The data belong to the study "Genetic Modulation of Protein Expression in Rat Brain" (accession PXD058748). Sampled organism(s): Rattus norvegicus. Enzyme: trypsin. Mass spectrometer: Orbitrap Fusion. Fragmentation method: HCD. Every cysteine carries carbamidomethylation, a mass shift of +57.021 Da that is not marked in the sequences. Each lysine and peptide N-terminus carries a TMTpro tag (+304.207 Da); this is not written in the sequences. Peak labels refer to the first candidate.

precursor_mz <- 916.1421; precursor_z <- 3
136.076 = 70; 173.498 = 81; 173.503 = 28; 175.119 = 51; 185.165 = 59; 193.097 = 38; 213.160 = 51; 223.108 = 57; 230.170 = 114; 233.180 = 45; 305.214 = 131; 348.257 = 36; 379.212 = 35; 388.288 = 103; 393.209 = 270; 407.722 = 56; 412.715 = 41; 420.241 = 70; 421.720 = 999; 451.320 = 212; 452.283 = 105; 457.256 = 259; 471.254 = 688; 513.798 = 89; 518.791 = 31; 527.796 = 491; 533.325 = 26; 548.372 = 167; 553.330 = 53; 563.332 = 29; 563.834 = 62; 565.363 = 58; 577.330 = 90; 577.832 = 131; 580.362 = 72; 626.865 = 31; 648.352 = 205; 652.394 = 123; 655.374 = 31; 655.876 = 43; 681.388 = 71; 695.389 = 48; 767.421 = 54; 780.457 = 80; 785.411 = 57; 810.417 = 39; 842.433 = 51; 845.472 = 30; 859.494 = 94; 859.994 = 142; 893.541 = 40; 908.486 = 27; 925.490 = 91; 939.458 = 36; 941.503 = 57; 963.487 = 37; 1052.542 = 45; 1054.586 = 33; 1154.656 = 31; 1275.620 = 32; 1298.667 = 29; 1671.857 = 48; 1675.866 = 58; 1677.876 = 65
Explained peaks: b5^2 (421.720), b6^2 (471.254), b7^2 (527.796), b4^2 (393.209), y1 (451.320), b3 (648.352), intact tag (305.214), y3 (652.394), y6 (925.490), b8^2 (577.330), Imm-Y (136.076), b1 (420.241), int VL-CO (185.165), y2 (565.363), b6 (941.503), b4 (785.411), y4 (767.421), int VL (213.160), b5 (842.433), b10^2 isotope (655.876), b5-H2O^2 (412.715), b7 (1054.586), b7-H2O^2 (518.791), b10^2 (655.374), b9^2 (626.865), b2 (533.325)
ID: DLDHGVLVVGYGYEGTDSNK (confident, 99%)
PTMs: only the fixed ones
Calculated mass: 2745.4107 Da
Precursor mass error: -2.3 ppm
Share of listed intensity explained: 61%
Bond coverage: 15 of 19
Organism: Rattus norvegicus
Observed mass: 2745.404 Da
Order not shown by the fragments: Y11-E14, G15-T16
Apparently also in the isolation window: FTQVLEDDEK, charge 2, m/z 916.49; its peaks: b2 (553.330), y2 (580.362), b3 (681.388), y3 (695.389), b4 (780.457), y4 (810.417), b5 (893.541), y5 (939.458), y6 (1052.542)